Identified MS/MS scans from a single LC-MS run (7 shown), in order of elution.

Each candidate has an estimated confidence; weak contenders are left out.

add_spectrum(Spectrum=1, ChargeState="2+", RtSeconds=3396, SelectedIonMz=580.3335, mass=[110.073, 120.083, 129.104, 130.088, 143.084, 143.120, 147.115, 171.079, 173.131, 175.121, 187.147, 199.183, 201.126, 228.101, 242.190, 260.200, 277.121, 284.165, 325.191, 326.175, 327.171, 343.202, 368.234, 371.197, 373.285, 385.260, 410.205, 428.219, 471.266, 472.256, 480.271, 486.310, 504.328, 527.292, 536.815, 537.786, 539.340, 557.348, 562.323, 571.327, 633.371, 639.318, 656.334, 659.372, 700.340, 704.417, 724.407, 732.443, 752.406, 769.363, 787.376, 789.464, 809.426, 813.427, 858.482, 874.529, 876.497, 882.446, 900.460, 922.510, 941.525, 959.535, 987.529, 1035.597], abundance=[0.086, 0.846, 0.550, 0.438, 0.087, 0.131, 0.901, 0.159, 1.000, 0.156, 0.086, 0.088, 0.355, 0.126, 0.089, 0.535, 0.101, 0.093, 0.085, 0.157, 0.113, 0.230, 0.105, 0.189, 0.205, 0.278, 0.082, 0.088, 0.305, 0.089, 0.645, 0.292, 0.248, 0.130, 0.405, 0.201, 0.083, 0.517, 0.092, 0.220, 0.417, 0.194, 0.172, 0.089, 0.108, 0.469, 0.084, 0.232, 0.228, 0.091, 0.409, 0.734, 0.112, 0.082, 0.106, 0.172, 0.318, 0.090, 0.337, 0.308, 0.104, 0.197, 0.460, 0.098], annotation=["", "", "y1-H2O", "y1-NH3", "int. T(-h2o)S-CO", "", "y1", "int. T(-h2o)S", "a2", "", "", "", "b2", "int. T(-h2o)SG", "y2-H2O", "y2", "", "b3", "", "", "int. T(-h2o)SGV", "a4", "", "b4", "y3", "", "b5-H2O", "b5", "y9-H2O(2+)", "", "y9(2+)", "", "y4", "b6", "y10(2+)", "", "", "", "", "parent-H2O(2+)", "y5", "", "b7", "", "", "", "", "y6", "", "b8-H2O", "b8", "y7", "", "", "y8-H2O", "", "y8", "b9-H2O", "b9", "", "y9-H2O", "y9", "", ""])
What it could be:
* SLT(-h2o)SGVEMLLK [highly likely, 85%]
Modified residues: dehydration on T3
Residues the ladder does not order: none

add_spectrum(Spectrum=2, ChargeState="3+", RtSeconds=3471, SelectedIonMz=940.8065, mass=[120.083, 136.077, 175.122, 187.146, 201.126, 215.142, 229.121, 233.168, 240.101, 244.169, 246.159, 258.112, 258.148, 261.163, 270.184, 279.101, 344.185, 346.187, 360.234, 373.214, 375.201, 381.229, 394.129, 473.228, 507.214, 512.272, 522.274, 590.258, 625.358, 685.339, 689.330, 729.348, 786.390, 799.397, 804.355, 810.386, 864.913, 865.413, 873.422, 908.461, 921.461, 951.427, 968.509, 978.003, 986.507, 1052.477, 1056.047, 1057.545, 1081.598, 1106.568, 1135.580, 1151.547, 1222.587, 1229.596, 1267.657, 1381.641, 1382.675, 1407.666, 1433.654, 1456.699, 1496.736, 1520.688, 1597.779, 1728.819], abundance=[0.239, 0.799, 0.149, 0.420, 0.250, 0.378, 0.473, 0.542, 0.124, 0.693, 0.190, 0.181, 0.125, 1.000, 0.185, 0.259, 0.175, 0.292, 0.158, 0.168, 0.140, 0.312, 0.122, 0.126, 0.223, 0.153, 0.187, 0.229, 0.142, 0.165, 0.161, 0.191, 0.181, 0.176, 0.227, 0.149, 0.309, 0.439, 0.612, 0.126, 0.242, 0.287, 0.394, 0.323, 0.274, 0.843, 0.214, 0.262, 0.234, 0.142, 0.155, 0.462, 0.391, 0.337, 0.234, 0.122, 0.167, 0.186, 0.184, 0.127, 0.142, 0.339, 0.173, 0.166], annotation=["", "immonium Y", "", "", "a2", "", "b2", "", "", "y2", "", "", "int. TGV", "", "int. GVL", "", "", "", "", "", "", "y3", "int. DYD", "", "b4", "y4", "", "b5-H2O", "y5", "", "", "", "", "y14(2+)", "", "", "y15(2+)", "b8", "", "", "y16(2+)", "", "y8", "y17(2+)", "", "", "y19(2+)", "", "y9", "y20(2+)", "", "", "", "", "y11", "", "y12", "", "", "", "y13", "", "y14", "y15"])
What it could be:
* LDYDTTGVLIMTNDGELSQQLMHPK as its M+1 isotope [almost certain, 99%]
Modified residues: none
Residues the ladder does not order: L1-D2, Y3-D4, G7-V8, G15-E16, S18-Q20, P24-K25

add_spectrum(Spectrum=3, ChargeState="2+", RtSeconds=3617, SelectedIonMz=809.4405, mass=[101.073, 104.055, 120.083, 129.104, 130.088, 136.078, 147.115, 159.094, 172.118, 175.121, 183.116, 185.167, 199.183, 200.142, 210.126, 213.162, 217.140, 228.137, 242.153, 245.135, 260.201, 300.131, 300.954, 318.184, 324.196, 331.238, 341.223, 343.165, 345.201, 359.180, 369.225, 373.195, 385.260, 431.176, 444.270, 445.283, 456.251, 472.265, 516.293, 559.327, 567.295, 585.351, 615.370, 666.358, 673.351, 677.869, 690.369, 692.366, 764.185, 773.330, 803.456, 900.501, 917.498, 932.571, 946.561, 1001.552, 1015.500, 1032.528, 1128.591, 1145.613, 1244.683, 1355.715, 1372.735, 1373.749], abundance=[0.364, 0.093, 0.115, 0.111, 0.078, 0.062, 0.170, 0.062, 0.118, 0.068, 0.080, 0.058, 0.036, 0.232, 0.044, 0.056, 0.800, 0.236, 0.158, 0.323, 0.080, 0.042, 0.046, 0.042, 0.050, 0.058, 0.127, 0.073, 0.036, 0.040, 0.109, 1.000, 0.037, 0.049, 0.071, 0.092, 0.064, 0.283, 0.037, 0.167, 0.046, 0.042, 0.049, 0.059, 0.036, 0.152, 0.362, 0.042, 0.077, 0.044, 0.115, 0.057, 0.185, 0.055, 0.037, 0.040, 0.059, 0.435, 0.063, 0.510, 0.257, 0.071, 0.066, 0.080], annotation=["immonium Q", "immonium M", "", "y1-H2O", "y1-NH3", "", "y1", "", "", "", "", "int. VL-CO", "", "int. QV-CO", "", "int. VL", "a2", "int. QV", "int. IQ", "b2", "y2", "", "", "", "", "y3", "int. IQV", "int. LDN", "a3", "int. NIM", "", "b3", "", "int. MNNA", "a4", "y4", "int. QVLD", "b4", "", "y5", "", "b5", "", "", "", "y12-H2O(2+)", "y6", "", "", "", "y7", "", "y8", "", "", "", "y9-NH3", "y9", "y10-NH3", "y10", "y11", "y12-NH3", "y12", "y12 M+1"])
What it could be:
* MIQVLDNIMNNAIK as its M+1 isotope [almost certain, 99%]
Modified residues: none
Residues the ladder does not order: M1-I2

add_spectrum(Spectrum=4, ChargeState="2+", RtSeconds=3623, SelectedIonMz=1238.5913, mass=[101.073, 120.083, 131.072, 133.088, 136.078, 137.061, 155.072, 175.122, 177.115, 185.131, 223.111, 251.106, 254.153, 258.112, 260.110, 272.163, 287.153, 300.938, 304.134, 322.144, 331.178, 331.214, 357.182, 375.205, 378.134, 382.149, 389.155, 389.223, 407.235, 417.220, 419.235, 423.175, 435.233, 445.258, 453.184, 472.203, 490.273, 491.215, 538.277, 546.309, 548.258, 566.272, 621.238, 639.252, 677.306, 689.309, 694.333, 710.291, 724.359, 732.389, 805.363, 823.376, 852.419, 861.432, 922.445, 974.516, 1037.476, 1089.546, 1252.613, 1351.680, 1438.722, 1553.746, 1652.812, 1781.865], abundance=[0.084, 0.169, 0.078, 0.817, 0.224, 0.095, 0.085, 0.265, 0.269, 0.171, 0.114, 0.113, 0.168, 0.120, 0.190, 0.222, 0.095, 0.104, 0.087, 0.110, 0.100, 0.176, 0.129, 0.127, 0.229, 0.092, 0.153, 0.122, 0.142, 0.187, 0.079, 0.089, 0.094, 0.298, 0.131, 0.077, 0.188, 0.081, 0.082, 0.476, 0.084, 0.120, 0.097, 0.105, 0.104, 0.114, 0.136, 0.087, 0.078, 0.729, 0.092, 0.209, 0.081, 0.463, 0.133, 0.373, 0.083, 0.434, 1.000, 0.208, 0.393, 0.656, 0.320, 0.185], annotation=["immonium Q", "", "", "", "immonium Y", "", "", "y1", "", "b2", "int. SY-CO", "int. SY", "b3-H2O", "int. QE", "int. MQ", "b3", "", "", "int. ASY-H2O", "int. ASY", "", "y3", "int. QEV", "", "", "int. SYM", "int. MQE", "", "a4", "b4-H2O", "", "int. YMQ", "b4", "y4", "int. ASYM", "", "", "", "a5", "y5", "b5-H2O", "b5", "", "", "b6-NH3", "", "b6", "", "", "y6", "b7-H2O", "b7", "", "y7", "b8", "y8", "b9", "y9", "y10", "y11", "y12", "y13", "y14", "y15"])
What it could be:
* LASYMQEVDSVYDLEWTNGVR as its M+1 isotope [almost certain, 99%]
Modified residues: none
Residues the ladder does not order: L1-A2, G19-V20

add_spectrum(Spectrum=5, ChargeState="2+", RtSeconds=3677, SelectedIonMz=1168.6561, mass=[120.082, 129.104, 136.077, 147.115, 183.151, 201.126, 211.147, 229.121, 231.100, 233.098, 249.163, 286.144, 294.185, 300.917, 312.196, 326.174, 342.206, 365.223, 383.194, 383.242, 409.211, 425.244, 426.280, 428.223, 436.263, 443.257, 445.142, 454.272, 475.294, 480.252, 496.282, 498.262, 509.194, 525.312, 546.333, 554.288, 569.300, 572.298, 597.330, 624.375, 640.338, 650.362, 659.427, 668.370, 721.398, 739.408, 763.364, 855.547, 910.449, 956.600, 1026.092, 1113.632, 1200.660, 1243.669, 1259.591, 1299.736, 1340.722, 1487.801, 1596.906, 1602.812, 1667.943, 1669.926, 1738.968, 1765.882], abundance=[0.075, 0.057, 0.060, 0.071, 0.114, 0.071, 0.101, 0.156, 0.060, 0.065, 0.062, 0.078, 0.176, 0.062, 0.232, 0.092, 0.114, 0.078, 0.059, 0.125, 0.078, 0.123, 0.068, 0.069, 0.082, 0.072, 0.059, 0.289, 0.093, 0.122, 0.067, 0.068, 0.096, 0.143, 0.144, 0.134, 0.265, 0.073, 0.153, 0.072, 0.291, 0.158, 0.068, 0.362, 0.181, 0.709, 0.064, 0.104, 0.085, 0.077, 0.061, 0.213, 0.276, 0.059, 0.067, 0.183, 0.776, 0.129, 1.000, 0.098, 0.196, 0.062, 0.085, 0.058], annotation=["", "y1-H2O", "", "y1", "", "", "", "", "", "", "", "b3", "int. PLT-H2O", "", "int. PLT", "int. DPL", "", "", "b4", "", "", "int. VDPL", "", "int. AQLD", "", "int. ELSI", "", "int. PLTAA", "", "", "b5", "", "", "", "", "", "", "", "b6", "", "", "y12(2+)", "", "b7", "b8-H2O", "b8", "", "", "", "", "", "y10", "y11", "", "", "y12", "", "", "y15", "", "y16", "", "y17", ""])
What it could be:
* AVDPLTAAPSIVSPAQLDELSIK as its M+1 isotope [highly likely, 90%]
Modified residues: none
Residues the ladder does not order: A1-D3, P9-I11, P14-I22

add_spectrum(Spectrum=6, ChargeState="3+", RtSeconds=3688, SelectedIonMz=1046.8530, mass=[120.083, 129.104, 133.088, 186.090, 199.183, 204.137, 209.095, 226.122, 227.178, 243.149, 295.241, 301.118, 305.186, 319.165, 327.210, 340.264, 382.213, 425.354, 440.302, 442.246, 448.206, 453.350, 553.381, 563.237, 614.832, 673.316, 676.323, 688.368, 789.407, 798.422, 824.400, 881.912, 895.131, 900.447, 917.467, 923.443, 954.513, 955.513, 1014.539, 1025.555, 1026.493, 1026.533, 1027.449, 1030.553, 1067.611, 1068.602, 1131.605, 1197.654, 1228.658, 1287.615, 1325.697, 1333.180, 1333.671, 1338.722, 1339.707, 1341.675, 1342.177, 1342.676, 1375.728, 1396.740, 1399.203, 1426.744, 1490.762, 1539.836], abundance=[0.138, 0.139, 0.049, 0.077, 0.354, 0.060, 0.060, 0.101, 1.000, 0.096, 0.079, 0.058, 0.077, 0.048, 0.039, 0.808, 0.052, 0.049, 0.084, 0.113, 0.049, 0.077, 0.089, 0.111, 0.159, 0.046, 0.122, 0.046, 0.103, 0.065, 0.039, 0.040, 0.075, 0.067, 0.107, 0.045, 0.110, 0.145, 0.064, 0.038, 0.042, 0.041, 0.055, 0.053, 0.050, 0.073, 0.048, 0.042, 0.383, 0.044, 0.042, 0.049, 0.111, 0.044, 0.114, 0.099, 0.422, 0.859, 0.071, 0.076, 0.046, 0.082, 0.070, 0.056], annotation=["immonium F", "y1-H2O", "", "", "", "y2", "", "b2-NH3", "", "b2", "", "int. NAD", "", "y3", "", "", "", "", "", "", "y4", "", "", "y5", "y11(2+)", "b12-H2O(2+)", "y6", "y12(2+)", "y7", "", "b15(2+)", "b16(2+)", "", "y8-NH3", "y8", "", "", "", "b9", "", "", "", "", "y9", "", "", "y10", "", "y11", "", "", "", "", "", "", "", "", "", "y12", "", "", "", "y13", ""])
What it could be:
* NKPIDFDALM(ox)DSVNADFPTIQILDEDGK as its M+1 isotope [almost certain, 98%]
Modified residues: oxidation on M10
Residues the ladder does not order: N1-K2, P3-L9, M10-A15, G27-K28

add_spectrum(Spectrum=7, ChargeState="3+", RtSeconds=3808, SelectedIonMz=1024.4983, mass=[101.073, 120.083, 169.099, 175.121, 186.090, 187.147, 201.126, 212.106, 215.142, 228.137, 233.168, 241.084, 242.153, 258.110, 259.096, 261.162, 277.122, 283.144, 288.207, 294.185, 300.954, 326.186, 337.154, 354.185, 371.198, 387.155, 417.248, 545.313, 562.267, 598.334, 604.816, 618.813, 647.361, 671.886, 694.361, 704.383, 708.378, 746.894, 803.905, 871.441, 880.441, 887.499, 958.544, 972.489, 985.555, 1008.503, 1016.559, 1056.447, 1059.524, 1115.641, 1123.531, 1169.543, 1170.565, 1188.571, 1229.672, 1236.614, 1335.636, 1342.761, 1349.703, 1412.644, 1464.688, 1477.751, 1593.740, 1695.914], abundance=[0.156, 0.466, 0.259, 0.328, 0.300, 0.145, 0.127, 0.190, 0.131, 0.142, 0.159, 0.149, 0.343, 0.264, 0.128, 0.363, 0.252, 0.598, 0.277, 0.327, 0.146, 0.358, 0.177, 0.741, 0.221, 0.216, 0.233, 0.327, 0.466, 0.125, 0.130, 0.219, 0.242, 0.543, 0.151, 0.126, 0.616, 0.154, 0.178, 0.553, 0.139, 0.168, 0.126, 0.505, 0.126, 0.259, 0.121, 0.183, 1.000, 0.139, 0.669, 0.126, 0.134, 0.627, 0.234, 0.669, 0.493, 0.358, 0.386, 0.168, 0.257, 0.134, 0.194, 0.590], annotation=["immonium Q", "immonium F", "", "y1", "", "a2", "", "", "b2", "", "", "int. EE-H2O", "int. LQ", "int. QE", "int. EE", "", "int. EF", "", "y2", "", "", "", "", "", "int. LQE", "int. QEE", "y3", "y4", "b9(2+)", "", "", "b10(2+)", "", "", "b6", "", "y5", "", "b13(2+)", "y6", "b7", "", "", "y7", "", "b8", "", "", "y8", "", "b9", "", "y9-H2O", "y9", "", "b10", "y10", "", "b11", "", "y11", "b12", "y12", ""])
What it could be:
* TIIHNDWQDILQEEFESTYYQELR as its M+1 isotope [almost certain, 99%]
Modified residues: none
Residues the ladder does not order: T1-I2, I3-D6

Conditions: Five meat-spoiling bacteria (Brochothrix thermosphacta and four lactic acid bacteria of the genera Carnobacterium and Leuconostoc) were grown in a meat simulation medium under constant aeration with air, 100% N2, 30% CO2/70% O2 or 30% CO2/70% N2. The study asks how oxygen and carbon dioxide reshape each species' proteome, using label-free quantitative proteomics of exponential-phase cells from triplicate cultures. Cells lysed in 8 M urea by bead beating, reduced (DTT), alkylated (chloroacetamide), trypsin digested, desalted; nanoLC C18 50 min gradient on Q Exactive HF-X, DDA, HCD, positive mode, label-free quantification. Protease for the digest: trypsin. The fragmentation method was HCD, and the measurements were made on Q Exactive HF-X.